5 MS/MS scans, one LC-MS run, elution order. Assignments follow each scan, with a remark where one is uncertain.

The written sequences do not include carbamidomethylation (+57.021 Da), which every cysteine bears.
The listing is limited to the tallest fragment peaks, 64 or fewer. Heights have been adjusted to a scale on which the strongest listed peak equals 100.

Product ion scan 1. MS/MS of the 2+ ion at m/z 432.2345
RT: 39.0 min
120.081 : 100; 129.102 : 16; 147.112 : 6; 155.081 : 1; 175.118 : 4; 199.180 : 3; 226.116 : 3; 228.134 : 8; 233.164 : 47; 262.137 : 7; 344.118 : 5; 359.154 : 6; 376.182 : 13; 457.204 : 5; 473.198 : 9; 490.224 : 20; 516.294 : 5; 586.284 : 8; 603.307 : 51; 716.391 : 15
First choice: FLLNNDK, probability 98%
Organism: Homo sapiens
Assigned peaks:
120.081 : 100 imm(F); 129.102 : 16 y1-H2O; 147.112 : 6 y1; 155.081 : 1 unknown; 175.118 : 4 unknown; 199.180 : 3 unknown; 226.116 : 3 unknown; 228.134 : 8 internal LN; 233.164 : 47 a2; 262.137 : 7 y2; 344.118 : 5 internal NND; 359.154 : 6 y3-NH3; 376.182 : 13 y3; 457.204 : 5 internal LNND; 473.198 : 9 y4-NH3; 490.224 : 20 y4; 516.294 : 5 unknown; 586.284 : 8 y5-NH3; 603.307 : 51 y5; 716.391 : 15 y6

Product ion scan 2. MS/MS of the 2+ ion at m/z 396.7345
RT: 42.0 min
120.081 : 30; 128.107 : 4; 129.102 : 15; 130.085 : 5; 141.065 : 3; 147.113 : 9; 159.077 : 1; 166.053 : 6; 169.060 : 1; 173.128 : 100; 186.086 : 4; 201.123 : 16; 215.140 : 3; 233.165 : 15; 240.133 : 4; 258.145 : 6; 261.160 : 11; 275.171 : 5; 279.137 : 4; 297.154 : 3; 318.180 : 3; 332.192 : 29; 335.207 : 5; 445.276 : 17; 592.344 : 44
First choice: SLFLGQK, probability 95%
Organism: Homo sapiens
Assigned peaks:
120.081 : 30 imm(F); 128.107 : 4 unknown; 129.102 : 15 y1-H2O; 130.085 : 5 y1-NH3; 141.065 : 3 unknown; 147.113 : 9 y1; 159.077 : 1 unknown; 166.053 : 6 unknown; 169.060 : 1 unknown; 173.128 : 100 a2; 186.086 : 4 internal GQ; 201.123 : 16 b2; 215.140 : 3 unknown; 233.165 : 15 internal LF-CO; 240.133 : 4 unknown; 258.145 : 6 y2-NH3; 261.160 : 11 internal LF; 275.171 : 5 y2; 279.137 : 4 unknown; 297.154 : 3 unknown; 318.180 : 3 internal FLG; 332.192 : 29 y3; 335.207 : 5 unknown; 445.276 : 17 y4; 592.344 : 44 y5

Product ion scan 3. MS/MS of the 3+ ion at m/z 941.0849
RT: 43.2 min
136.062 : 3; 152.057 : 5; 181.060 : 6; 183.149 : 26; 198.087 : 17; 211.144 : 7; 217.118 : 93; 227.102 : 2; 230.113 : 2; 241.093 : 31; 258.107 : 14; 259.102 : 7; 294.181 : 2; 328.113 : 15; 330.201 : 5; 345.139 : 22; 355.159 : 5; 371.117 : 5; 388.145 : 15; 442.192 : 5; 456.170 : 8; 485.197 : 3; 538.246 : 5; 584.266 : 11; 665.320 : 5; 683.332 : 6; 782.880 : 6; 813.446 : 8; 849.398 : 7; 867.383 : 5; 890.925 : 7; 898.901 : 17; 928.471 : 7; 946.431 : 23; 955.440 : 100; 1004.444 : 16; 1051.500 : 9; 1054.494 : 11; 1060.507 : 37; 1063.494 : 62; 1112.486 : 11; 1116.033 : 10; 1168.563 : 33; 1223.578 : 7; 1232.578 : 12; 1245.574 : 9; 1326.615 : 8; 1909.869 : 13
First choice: no peptide assigned

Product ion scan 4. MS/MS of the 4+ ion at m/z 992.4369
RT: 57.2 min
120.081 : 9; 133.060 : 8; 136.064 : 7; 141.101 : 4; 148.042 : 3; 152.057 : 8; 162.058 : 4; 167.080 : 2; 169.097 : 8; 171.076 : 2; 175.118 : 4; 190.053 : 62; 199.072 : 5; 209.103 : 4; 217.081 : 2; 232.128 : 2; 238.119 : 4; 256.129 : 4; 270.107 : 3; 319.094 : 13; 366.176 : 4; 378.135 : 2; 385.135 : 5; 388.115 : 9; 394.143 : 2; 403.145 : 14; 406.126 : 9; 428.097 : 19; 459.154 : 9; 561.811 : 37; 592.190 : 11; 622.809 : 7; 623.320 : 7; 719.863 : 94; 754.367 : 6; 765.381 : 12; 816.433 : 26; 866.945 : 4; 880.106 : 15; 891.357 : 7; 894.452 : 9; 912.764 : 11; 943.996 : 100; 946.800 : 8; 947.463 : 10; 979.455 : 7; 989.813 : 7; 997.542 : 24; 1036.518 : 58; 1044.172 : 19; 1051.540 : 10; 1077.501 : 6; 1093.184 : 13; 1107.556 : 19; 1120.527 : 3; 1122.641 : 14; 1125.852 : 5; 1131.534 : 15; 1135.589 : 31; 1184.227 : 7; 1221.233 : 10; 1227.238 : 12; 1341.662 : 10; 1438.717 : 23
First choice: [+42.0106]-M[+15.9949]ESADFYEAEPRPPMSSHLQS[+79.9663]PPHAPSSAAFGFPR, probability 75%; or [+42.0106]-M[+15.9949]ESADFY[+79.9663]EAEPRPPMSSHLQSPPHAPSSAAFGFPR, probability 5%
Same sequence; the site is what is uncertain.
Organism: Homo sapiens
Assigned peaks, taking the likeliest candidate:
120.081 : 9 imm(F); 133.060 : 8 unknown; 136.064 : 7 unknown; 141.101 : 4 internal AP-CO; 148.042 : 3 unknown; 152.057 : 8 unknown; 162.058 : 4 a1; 167.080 : 2 unknown; 169.097 : 8 internal AP; 171.076 : 2 unknown; 175.118 : 4 y1; 190.053 : 62 b1; 199.072 : 5 internal ES-H2O; 209.103 : 4 internal HA; 217.081 : 2 internal ES; 232.128 : 2 unknown; 238.119 : 4 internal APS-H2O; 256.129 : 4 internal APS; 270.107 : 3 unknown; 319.094 : 13 b2; 366.176 : 4 unknown; 378.135 : 2 a3; 385.135 : 5 unknown; 388.115 : 9 b3-H2O; 394.143 : 2 unknown; 403.145 : 14 internal ESAD; 406.126 : 9 b3; 428.097 : 19 unknown; 459.154 : 9 b4-H2O; 561.811 : 37 unknown; 592.190 : 11 b5; 622.809 : 7 y12++; 623.320 : 7 unknown; 719.863 : 94 y14++; 754.367 : 6 y15-H3PO4++; 765.381 : 12 unknown; 816.433 : 26 unknown; 866.945 : 4 unknown; 880.106 : 15 unknown; 891.357 : 7 unknown; 894.452 : 9 unknown; 912.764 : 11 y25+++; 943.996 : 100 unknown; 946.800 : 8 unknown; 947.463 : 10 unknown; 979.455 : 7 y27+++; 989.813 : 7 unknown; 997.542 : 24 unknown; 1036.518 : 58 y10; 1044.172 : 19 unknown; 1051.540 : 10 unknown; 1077.501 : 6 unknown; 1093.184 : 13 unknown; 1107.556 : 19 y11; 1120.527 : 3 unknown; 1122.641 : 14 unknown; 1125.852 : 5 y30+++; 1131.534 : 15 unknown; 1135.589 : 31 unknown; 1184.227 : 7 unknown; 1221.233 : 10 unknown; 1227.238 : 12 unknown; 1341.662 : 10 y13; 1438.717 : 23 y14

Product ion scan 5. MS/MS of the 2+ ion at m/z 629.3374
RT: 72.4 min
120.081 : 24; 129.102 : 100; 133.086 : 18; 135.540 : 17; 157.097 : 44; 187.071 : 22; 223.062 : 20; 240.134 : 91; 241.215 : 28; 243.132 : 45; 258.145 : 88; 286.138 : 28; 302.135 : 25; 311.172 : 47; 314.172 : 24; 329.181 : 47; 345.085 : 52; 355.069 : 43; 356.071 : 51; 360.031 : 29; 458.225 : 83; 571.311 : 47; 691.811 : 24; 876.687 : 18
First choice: none found

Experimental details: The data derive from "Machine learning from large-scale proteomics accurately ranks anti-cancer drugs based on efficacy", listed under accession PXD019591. The sample was obtained from Homo sapiens. Sample conditions: material: cancer cell line. Digest: trypsin. Instrument | Q Exactive Plus.